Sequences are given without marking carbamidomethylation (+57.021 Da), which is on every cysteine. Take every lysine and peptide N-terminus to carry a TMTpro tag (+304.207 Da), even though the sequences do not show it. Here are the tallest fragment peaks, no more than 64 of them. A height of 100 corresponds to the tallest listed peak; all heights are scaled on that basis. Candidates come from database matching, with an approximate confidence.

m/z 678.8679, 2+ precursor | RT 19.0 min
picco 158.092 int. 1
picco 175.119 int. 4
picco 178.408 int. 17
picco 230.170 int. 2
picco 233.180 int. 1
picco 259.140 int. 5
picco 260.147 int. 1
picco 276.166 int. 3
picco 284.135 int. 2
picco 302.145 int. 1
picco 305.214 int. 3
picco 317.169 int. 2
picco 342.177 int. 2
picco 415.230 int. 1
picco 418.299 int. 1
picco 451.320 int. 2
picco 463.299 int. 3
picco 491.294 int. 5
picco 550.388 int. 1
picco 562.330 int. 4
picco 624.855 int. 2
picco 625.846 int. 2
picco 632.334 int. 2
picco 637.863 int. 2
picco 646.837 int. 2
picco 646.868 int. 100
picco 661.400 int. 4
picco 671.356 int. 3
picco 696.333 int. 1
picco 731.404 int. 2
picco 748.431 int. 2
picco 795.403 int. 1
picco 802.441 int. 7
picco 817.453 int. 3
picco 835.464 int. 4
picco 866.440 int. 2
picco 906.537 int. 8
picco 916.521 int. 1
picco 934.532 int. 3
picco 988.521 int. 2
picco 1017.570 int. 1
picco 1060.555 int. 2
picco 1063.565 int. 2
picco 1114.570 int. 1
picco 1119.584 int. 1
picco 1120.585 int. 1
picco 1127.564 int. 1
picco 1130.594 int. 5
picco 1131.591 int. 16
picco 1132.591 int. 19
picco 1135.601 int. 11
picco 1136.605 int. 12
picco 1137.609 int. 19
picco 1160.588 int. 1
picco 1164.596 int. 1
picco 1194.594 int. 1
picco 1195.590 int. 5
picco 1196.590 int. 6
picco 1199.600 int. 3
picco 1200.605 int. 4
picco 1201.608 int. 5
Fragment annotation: 175.12 is y1; 276.17 is y2; 696.33 is y6; 795.40 is y7; 866.44 is y8; 491.29 is b1; 562.33 is b2; 661.40 is b3; 748.43 is b4; 835.46 is b5; 934.53 is b6; 158.09 is y1-NH3; 259.14 is y2-NH3; 632.33 is y6-CH4SO; 731.40 is y7-CH4SO; 802.44 is y8-CH4SO; 817.45 is b5-H2O; 916.52 is b6-H2O; 1017.57 is b7-CH4SO; 1063.57 is b7-H2O; 1164.60 is b8-H2O; 463.30 is a1; 906.54 is a6; 646.87 is parent-CH4SO++; 305.21 is intact tag
Best match: WAVSSVM[Oxidation]TR
Confidence: confident
Alternative assignments: nothing close
Monoisotopic mass: 1355.7192 Da
Precursor mass error: +1.5 ppm
Share of listed intensity explained: 52%
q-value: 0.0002
Protein: Actin-histidine N-methyltransferase (SETD3, Q86TU7)
Measured neutral mass: 1355.721 Da

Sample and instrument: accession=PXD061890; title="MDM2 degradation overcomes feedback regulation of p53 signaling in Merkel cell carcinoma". Biological source: Homo sapiens. Proteins were proteolysed with trypsin. How were the spectra acquired? On Orbitrap Fusion Lumos, using HCD.